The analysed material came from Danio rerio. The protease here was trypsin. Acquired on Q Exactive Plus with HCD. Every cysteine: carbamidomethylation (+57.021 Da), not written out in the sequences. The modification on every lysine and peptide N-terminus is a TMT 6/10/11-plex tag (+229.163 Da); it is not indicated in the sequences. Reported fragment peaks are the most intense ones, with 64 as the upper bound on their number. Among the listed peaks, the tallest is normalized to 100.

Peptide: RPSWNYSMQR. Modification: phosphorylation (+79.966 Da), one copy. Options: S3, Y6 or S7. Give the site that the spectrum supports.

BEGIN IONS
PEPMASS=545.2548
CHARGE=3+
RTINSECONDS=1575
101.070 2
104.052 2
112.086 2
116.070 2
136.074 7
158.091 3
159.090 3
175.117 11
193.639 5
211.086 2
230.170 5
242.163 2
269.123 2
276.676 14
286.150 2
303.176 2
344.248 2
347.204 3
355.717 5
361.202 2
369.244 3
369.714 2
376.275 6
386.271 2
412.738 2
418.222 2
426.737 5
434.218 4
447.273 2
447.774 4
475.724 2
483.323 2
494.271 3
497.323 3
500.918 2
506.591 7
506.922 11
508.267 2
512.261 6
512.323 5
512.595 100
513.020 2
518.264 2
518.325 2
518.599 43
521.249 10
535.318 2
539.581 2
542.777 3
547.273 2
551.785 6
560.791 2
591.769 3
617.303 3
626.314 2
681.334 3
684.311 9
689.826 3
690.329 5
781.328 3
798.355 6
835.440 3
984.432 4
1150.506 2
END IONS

RPS[Phospho]WNYSMQR, modified at S3. Ion evidence (y(5) at 684.311, y(6) at 798.355 and y(7) at 984.432) fits S3, not Y6. ion(s): y(4) at 521.249, y(5) at 684.311 and y(6) at 798.355 | fits: S3 | does not fit: S7.

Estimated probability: 0.99
Annotated peaks: 101.070 -> imm. Q; 104.052 -> imm. M; 112.086 -> imm. R-17; 136.074 -> imm. Y; 158.091 -> y(1)-17; 159.090 -> imm. W; 175.117 -> y(1); 193.639 -> b(1)^2; 230.170 -> tag ion; 242.163 -> b(2)^2; 276.676 -> b(3)-98^2; 286.150 -> y(2)-17; 303.176 -> y(2); 369.714 -> b(4)-98^2; 386.271 -> b(1); 426.737 -> b(5)-98^2; 434.218 -> y(3); 475.724 -> b(5)^2; 483.323 -> b(2); 508.267 -> b(6)-98^2; 512.595 -> prec-98^3; 521.249 -> y(4); 539.581 -> prec-17^3; 551.785 -> b(7)-98^2; 591.769 -> b(7)-18^2; 617.303 -> b(8)-98^2; 681.334 -> b(9)-98^2; 684.311 -> y(5); 781.328 -> y(6)-17; 798.355 -> y(6); 984.432 -> y(7); 1150.506 -> y(9)-98